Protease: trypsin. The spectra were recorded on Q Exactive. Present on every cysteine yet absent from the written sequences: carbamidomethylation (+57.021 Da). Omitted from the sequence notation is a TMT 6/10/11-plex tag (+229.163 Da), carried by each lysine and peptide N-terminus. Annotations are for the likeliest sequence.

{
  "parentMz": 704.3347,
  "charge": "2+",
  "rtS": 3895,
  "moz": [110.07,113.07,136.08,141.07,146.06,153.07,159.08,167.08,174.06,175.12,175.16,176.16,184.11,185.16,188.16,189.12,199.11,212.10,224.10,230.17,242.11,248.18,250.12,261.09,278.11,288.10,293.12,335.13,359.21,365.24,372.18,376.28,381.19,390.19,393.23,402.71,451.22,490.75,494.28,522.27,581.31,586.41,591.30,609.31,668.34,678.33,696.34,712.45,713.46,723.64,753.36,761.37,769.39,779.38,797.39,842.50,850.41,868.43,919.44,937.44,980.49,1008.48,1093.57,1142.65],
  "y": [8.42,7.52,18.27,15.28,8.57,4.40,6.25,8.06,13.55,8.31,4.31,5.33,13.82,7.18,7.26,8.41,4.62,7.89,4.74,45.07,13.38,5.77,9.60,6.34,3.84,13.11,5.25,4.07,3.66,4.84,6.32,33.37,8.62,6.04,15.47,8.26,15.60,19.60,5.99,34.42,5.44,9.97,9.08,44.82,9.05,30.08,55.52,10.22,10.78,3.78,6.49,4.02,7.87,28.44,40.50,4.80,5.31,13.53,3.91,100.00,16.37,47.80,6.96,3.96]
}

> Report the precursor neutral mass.
From (m/z − 1.00728) × 2 we get 1406.655 Da.

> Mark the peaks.
189.12 → y2
393.23 → b1
522.27 → b2
609.31 → b3
696.34 → b4
797.39 → b5
868.43 → b6
591.30 → b3-H2O
678.33 → b4-H2O
779.38 → b5-H2O
850.41 → b6-H2O
937.44 → b7-H3PO4
1008.48 → b8-H3PO4
365.24 → a1
494.28 → a2
581.31 → a3
668.34 → a4
769.39 → a5
136.08 → immonium Y
230.17 → intact tag

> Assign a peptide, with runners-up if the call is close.
YESSTAS[Phospho]ALVA [confident]

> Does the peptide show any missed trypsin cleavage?
Zero missed sites.